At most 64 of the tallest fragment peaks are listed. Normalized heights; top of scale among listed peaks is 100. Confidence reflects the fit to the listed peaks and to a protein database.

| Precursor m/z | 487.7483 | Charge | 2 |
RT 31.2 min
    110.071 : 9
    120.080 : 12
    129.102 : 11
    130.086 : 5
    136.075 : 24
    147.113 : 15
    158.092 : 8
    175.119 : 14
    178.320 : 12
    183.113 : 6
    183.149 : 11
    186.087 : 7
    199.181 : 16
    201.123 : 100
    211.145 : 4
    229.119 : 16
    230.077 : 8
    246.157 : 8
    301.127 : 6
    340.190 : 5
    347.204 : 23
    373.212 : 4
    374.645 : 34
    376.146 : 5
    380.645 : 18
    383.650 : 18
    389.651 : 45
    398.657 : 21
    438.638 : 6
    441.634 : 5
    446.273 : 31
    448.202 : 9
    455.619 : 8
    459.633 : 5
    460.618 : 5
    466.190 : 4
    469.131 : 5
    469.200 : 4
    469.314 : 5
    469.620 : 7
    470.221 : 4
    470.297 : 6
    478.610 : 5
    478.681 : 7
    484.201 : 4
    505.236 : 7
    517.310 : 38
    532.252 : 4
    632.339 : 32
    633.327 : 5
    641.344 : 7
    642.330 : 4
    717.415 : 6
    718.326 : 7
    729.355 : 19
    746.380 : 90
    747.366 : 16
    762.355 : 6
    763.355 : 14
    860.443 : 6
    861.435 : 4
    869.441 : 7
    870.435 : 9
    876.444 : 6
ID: DLNDAVTAR (prob. 0.99)
Mods: none
Chemical formula: C39H67N13O16
Precursor mass error: -0.8 ppm
Cleavages seen: 7 of 8
Precursor neutral mass: 973.482 Da
Fragment annotation: 158.092 (y1-NH3) | 175.119 (y1) | 201.123 (a2) | 229.119 (b2) | 230.077 (internal-ND) | 246.157 (y2) | 347.204 (y3) | 446.273 (y4) | 517.310 (y5) | 632.339 (y6) | 746.380 (y7)

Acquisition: The study covers Yarrowia lipolytica and Rhodotorula toruloides. Experimental condition: strain: IFO0880; material: cells; method: label-free data-dependent acquisition, Orbitrap Fusion Lumos. enzyme=trypsin. Frag. method: HCD.